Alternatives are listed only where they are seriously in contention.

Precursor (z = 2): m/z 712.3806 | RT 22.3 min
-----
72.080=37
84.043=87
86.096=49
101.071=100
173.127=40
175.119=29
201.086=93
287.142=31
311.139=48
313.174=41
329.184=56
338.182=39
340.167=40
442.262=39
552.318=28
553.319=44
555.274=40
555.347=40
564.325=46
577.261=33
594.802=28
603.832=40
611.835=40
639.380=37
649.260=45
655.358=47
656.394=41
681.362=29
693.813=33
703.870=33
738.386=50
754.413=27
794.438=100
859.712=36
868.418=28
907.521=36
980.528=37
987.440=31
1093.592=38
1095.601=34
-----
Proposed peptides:
- EAQSTLIETLYR: 99%
Modifications: none | Chemical formula: C62H102N16O22 | Calculated mass: 1422.7355 Da | Source protein: Serine/threonine-protein phosphatase with EF-hands (PPEF1, A0A9L0S9S7) | Location: 555-566 | Species: Equus caballus | Order not shown by the fragments: E1-A2, S4-T5, I7-E8, T9-L10
Assigned peaks: 175.119 y1; 338.182 y2; 552.318 y4; 794.438 y6; 907.521 y7; 1095.601 y9; 201.086 b2; 84.043 immonium E-H2O; 86.096 immonium L/I; 101.071 immonium Q

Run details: The sample derives from Equus caballus. Proteolysis was carried out with trypsin. Peptides were fragmented with CID.